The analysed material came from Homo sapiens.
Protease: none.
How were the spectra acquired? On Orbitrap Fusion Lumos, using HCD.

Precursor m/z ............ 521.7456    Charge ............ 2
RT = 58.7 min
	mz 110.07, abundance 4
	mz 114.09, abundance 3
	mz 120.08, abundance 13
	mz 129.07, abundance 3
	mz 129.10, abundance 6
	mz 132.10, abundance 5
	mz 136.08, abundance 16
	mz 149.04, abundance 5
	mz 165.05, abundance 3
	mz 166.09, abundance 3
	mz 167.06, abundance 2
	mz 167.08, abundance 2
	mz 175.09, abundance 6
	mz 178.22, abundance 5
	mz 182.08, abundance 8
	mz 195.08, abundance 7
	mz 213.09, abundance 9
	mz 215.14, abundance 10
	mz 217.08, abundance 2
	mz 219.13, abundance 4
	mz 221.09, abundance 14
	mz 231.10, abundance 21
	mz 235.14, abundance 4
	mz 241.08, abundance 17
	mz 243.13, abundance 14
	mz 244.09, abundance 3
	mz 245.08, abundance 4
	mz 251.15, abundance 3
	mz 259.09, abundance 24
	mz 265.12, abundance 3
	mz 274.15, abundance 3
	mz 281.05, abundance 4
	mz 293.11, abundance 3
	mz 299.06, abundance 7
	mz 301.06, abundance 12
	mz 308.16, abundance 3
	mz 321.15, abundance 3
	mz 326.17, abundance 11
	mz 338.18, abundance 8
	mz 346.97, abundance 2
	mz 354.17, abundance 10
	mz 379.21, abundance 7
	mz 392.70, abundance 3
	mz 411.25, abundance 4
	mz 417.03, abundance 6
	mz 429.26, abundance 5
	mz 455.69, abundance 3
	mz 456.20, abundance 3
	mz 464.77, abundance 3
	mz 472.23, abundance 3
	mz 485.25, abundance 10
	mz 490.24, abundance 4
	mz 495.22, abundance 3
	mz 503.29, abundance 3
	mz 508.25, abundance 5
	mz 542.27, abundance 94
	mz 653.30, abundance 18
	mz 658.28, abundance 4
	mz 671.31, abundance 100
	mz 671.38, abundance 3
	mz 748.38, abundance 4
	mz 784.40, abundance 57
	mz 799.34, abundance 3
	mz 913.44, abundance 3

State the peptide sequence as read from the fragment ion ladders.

The uncharged mass of the precursor at m/z 521.7456 (2+) is 1041.477 Da.

y series read C-terminus first; origin at water plus a proton (19.018):
y1 182.08: +163.06 = Y
y2 338.18: +156.10 = R
y3 485.25: +147.07 = F
y4 542.27: +57.02 = G
y5 671.31: +129.04 = E
y6 784.40: +113.09 = L/I
y7 913.44: +129.04 = E
Last y ion to whole peptide (MH+): 129.04 = E

The assignment is EEIEGFRY, and calculation gives its mass as 1041.477 Da. The masses do not tell L from I, so that choice is not read from the ladders.

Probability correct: 0.99
Assignments: 182.08 (y(1)); 338.18 (y(2)); 485.25 (y(3)); 542.27 (y(4)); 671.31 (y(5)); 784.40 (y(6)); 392.70 (y(6)++); 913.44 (y(7)); 259.09 (b(2)); 321.15 (y(2)-NH3); 653.30 (y(5)-H2O); 241.08 (b(2)-H2O); 354.17 (b(3)-H2O); 231.10 (a(2)); 215.14 (int. EI-CO); 243.13 (int. EI); 490.24 (int. EGFR); 120.08 (immonium F); 136.08 (immonium Y)